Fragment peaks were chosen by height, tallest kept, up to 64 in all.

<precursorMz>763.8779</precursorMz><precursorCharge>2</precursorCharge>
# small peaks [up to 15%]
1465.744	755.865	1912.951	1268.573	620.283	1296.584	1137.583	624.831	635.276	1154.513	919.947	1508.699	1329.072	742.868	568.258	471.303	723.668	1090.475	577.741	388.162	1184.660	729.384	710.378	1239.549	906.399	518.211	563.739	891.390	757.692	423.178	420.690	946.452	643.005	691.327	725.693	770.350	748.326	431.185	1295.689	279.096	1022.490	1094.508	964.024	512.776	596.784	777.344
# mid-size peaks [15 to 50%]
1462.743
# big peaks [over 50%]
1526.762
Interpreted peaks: 624.831 [y_10(2+)] | 279.096 [b_2 +YD] | 777.344 [b_6] | 906.399 [b_7 +E] | 577.741 [b_9(2+) +M[+15.9949]T] | 1184.660 [y_10-64] | 518.211 [b_8-18(2+)] | 1090.475 [b_9-64]
Call: YDNLRDEM[+15.9949]TIIK
P(correct): 90%
Modifications: oxidation on M8 | Elemental formula: C65H107N17O23S | Theoretical neutral mass: 1525.7446 Da | Precursor error: -2.2 ppm | Share of listed intensity explained: 6% | Bonds covered: 4 of 11 | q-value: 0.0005 | Source protein: Unconventional myosin-Vb (MYO5B, Q9ULV0) | Taxon: Homo sapiens | Observed mass: 1525.741 Da

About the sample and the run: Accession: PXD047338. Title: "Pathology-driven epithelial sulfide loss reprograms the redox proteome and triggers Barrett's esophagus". Sample organism: Homo sapiens. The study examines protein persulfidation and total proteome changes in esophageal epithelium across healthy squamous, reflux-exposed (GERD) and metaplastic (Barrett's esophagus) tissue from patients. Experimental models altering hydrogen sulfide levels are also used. Experimental condition: material: esophageal biopsy. Digestion enzyme: trypsin. Measurements were performed with timsTOF Pro 2 as the instrument.